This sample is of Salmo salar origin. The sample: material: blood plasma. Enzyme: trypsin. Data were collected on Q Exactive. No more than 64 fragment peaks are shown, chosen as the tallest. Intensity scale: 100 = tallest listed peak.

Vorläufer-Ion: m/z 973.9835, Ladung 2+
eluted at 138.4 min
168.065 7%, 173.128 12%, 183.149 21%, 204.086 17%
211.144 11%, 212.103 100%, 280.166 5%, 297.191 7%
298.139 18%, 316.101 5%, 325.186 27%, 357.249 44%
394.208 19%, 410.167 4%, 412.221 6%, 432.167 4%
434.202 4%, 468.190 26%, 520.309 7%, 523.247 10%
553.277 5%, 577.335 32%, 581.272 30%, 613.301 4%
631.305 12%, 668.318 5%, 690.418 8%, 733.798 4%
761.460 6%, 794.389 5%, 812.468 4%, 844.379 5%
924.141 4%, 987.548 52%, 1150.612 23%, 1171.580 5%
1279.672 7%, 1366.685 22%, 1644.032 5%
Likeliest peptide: C[Carbamidomethyl]IPN[Ammonia-loss]LSEYPEAIGYPIK (prob. 70%)
Observed mass: 1945.952 Da
Marked peaks: 183.149 = int IP-CO, 211.144 = int IP, 298.139 = int N[Ammonia-loss]LS, 357.249 = y(3), 468.190 = b(4), 520.309 = y(4), 553.277 = a(5), 577.335 = y(5), 581.272 = b(5), 631.305 = int PEAIGY, 668.318 = b(6), 690.418 = y(6), 761.460 = y(7), 987.548 = y(9), 1150.612 = y(10), 1279.672 = y(11), 1366.685 = y(12)